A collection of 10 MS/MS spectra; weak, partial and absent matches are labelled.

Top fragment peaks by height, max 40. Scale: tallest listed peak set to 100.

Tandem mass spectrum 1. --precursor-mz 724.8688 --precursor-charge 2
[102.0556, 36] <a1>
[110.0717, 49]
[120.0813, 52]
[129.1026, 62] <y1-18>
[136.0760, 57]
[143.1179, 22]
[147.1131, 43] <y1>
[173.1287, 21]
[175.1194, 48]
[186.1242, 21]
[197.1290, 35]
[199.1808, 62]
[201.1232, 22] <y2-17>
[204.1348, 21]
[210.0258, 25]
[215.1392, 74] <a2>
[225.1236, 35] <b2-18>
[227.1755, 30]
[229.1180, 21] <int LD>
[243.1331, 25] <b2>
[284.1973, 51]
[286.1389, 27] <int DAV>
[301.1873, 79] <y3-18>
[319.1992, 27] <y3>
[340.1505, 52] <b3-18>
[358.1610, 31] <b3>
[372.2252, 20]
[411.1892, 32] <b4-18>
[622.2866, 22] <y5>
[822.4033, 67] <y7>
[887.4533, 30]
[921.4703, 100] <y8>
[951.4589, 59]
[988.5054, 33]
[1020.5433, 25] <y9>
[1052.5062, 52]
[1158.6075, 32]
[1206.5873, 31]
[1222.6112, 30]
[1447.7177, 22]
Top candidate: ELDAVVVTC(+71.04)ETAK
Match probability: 75%
Other possibilities: anything else (confidence 25%)
Neutral mass: 1447.723 Da

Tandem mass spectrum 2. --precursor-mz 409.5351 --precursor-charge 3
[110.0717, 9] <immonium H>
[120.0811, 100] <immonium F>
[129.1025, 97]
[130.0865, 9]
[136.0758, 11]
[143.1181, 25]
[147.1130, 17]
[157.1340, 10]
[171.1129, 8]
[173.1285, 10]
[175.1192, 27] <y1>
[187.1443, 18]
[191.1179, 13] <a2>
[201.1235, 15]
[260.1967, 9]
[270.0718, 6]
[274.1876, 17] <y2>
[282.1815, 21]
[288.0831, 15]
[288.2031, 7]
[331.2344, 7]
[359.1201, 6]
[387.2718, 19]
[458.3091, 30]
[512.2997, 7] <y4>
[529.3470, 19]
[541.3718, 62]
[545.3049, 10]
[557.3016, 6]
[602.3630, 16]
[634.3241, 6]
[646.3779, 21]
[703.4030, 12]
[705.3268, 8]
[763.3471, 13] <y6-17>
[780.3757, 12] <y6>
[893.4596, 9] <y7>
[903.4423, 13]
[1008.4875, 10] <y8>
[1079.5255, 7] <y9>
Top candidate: FADLH(+15.99)DTHVR
Match probability: 65%
Other possibilities: FADLHDTH(+15.99)VR (confidence 5%); anything else (confidence 30%)
Too few site-determining ions to place the modification firmly.
Neutral mass: 1225.583 Da

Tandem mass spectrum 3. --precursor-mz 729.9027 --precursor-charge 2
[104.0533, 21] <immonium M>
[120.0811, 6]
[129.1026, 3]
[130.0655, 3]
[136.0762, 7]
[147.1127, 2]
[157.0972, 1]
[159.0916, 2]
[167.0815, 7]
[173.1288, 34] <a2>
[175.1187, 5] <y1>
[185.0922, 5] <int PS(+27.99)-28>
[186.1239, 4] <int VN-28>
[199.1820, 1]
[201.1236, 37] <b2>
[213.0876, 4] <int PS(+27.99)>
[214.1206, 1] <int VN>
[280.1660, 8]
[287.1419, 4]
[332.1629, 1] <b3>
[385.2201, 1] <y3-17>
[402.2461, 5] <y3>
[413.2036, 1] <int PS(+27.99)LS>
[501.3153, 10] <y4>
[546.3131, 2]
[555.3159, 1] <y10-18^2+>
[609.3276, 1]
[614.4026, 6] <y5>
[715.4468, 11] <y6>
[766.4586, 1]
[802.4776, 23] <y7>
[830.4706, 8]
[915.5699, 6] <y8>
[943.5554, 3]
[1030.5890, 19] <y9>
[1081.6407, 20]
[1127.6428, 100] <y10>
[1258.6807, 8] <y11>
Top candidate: SLMPS(+27.99)LSTLVNLR
Match probability: 70%
Other possibilities: SLMPSLS(+27.99)TLVNLR (confidence 20%)
Too few site-determining ions to place the modification firmly.
Protein match: Acetyl-CoA carboxylase, putative (Tb08.10K10.720, Q57YR7)
Location: 908-920
Neutral mass: 1457.791 Da

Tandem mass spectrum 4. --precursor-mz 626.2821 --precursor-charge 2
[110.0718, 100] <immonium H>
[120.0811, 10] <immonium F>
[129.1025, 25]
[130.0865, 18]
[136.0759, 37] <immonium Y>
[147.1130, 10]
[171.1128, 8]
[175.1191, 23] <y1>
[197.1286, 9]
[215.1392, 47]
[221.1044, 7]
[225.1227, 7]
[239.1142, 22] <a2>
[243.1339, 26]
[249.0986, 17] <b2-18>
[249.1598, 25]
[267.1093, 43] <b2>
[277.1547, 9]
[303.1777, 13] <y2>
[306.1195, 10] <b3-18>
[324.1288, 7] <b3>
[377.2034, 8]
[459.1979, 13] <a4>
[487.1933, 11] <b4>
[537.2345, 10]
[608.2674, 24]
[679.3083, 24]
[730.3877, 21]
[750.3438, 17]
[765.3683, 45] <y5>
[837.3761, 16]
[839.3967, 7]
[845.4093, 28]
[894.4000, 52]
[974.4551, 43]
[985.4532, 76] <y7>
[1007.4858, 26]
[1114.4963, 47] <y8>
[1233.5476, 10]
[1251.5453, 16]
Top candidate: HEGYPFW(+31.99)QR
Match probability: 85%
Other possibilities: anything else (confidence 15%)
Precursor error: +2.2 ppm
Protein match: Sodium stibogluconate resistance protein (Tb07.27E10.660, Q57ZF5)
Location: 42-50
Neutral mass: 1250.550 Da
Residues the ladder does not order: P5-W7

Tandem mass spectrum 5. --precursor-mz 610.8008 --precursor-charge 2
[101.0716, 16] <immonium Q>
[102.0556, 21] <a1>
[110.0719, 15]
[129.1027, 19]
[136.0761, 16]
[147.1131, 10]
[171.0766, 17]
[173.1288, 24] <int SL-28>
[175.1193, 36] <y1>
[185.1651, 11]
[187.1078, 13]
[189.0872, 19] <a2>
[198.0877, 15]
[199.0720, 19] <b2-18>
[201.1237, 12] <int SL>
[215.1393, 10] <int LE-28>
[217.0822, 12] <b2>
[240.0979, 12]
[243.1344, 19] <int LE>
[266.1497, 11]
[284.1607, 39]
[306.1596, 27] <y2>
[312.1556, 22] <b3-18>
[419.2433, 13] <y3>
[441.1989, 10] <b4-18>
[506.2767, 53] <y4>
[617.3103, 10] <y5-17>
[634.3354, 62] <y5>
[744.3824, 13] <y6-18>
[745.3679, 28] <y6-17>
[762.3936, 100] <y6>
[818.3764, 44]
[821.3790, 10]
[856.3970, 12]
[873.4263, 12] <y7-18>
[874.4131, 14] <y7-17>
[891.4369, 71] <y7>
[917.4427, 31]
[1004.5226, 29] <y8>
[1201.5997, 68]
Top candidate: Q(+0.98)SLEQQSLMR
Match probability: 99%
Precursor error: +0.3 ppm
Protein match: Sodium stibogluconate resistance protein (Tb07.27E10.660, Q57ZF5)
Location: 468-477
Neutral mass: 1219.587 Da
Residues the ladder does not order: Q1-S2

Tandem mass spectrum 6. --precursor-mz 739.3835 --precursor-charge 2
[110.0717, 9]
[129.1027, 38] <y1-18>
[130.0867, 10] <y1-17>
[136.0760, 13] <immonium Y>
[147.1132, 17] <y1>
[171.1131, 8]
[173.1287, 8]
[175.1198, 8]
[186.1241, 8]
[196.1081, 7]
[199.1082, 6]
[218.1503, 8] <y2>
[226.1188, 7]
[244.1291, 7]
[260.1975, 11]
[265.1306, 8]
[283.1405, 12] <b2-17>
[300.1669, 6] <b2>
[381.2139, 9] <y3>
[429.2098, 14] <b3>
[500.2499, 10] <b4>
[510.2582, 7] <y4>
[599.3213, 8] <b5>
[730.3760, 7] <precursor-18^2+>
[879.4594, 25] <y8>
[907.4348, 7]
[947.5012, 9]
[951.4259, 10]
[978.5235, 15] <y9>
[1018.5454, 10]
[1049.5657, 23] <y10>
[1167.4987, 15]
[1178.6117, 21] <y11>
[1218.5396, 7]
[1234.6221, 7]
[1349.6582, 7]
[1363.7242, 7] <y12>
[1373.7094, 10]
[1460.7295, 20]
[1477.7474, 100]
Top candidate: NK(+57.02)EAVGALQEYAK
Match probability: 50%
Other possibilities: (+57.02)-NKEAVGALQEYAK (confidence 25%); anything else (confidence 25%)
Too few site-determining ions to place the modification firmly.
Neutral mass: 1476.752 Da

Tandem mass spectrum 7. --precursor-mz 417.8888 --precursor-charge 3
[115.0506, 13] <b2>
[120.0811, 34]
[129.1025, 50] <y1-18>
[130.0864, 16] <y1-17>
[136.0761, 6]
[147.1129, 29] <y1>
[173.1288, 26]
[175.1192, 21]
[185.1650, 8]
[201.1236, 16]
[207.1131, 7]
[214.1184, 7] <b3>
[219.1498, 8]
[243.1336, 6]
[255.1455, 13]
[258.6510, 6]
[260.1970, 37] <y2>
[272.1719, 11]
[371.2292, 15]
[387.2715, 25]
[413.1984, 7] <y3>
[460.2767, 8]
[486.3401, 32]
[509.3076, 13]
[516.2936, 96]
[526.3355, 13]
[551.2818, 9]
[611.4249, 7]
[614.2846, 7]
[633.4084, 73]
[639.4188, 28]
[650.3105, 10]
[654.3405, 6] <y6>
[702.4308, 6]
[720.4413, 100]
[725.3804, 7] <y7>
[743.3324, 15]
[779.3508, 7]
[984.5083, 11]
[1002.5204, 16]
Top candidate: GGVLEAAGIAEIK and an aluminium ion in place of three protons (+23.958 Da), position not fixed by the fragments
Match probability: 40%
Other possibilities: anything else (confidence 60%)
Neutral mass: 1250.645 Da

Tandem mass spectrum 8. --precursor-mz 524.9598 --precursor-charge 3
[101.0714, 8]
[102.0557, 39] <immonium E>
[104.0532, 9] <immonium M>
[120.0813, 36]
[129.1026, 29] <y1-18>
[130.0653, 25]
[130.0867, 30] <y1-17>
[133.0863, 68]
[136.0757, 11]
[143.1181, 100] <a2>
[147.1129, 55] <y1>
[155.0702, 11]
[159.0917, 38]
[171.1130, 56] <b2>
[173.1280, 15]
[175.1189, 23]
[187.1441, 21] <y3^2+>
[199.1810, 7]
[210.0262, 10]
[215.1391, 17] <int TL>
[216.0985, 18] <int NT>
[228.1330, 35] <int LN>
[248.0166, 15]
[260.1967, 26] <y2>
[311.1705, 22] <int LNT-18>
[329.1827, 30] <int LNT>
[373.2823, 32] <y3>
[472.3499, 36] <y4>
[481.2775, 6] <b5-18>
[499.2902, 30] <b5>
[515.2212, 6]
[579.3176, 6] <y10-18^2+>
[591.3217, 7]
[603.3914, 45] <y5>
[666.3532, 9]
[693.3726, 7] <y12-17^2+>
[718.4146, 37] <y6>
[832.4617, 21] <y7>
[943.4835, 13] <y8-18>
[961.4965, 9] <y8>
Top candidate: AVLNTLENN(+0.98)MVLLK
Match probability: 95%
Precursor error: -1.1 ppm
Protein match: Acetyl-CoA carboxylase, putative (Tb08.10K10.720, Q57YR7)
Location: 894-907
Neutral mass: 1571.858 Da
Residues the ladder does not order: A1-V2, L3-T5

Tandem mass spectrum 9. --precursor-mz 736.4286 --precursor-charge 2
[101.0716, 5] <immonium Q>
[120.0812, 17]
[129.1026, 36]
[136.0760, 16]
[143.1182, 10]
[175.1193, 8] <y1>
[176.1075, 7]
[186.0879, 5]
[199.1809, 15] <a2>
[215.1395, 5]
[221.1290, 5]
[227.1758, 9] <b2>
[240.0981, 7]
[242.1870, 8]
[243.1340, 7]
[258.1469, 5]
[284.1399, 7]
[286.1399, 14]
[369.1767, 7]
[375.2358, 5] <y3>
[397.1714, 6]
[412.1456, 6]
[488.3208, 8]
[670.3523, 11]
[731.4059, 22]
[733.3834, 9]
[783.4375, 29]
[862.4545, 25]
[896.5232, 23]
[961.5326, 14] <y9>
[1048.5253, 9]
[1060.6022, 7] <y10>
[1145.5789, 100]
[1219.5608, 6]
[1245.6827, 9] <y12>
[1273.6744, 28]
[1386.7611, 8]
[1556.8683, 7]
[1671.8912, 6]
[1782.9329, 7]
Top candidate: LIGQVVS(+27.99)SLTASLR
Match probability: 15%
Other possibilities: LIGQVVSS(+27.99)LTASLR (confidence 15%); LIGQVVSSLT(+27.99)ASLR (confidence 10%); anything else (confidence 60%)
Too few site-determining ions to place the modification firmly.
Neutral mass: 1470.843 Da

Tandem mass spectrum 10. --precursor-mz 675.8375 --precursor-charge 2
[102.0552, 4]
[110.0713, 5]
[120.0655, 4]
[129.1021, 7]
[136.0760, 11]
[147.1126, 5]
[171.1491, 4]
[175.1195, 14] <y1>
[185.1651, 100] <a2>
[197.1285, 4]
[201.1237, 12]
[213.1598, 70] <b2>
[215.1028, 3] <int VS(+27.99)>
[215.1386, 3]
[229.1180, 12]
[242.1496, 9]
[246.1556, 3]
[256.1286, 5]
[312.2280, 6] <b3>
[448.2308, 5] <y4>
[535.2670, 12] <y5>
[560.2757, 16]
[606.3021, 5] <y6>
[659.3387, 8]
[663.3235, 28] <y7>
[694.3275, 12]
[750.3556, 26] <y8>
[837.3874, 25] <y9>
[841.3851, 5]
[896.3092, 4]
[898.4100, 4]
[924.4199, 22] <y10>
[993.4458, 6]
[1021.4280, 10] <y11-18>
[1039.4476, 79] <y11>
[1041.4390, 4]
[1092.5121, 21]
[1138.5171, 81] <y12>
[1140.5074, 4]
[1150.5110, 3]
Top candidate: VIVS(+27.99)SSSGASAAMR
Match probability: 90%
Precursor error: -0.3 ppm
Protein match: Acetyl-CoA carboxylase, putative (Tb08.10K10.720, Q57YR7)
Location: 1309-1322
Neutral mass: 1349.660 Da
Residues the ladder does not order: V1-I2, A11-M13

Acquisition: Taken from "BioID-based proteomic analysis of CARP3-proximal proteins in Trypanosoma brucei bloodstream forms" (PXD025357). The sample under study is from Trypanosoma brucei. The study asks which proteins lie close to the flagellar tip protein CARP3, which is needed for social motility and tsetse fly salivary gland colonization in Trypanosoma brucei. The digesting enzyme was trypsin. Tandem mass spectra were obtained on Q Exactive. Fragments with a clear isotope pattern were recalculated as singly charged ions.